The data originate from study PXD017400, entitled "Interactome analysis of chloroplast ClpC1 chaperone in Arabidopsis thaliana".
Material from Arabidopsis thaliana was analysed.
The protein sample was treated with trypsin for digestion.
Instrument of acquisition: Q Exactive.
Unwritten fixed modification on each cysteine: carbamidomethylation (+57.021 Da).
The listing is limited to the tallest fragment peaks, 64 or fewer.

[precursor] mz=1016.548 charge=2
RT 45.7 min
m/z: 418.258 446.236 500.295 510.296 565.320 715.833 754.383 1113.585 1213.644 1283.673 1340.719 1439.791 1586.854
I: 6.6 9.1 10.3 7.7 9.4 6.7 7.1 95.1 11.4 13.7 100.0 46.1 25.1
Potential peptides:
1. FLGGAFVGAVPELTYSYLK (confidence 90%)
Mods: none | Theoretical neutral mass: 2031.0717 Da | Bonds covered: 6 of 18 | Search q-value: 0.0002 | Residues the ladder does not order: F1-A5, A9-V10, P11-Y15, S16-K19
Explained peaks: 446.24 [b5], 510.30 [y4], 1113.59 [y9], 1283.67 [y11], 1340.72 [y12], 1439.79 [y13], 1586.85 [y14]